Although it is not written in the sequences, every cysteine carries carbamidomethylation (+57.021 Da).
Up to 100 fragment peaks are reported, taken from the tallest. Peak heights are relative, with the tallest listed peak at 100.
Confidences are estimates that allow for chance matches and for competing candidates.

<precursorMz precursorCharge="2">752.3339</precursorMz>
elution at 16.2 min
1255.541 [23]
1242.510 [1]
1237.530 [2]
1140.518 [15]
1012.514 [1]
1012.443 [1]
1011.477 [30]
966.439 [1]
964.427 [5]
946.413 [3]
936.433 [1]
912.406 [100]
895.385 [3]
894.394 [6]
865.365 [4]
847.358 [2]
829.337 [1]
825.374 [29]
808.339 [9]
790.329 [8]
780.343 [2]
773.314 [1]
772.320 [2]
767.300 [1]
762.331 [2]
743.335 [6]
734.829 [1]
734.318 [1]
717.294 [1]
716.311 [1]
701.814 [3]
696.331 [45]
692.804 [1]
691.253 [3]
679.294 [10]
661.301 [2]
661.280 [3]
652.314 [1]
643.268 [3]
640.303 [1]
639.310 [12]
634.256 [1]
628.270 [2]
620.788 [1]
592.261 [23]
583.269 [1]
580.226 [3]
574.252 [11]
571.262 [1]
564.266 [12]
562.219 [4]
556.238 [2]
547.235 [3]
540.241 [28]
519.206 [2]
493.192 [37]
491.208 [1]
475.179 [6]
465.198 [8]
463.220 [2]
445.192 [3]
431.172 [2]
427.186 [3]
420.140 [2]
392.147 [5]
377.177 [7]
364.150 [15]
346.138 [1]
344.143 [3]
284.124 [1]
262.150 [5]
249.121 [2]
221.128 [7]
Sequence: TFDEVSEGVYDSR, confident
PTMs: none | Intensity explained: 89% | Backbone bonds with an ion: 11 of 12 | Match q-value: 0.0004 | Neutral mass: 1502.653 Da | Order taken from the database: S12-R13
Ion assignments:
221.128	a2
249.121	b2
262.150	y2
344.143	int DEV
346.138	b3-H2O
364.150	b3
377.177	y3
392.147	int FDE
445.192	int EVSE
465.198	a4
475.179	b4-H2O
493.192	b4
540.241	y4
564.266	a5
574.252	b5-H2O
592.261	b5
628.270	y11^2+
639.310	y5
661.280	b6-H2O
679.294	b6
692.804	y12-H2O^2+
696.331	y6
701.814	y12^2+
743.335	prec-H2O^2+
780.343	a7
790.329	b7-H2O
808.339	b7
825.374	y7
865.365	b8
894.394	y8-H2O
895.385	y8-NH3
912.406	y8
936.433	a9
946.413	b9-H2O
964.427	b9
1011.477	y9
1140.518	y10
1237.530	y11-H2O
1242.510	b11
1255.541	y11

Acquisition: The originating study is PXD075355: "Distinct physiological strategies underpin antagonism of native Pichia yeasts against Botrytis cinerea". Organisms in this study: Pichia kudriavzevii and Pichia kluyveri. Sample details: material: cells from culture; treatment: mono-culture. Peptides were produced with trypsin as the protease. The instrument used was timsTOF Pro.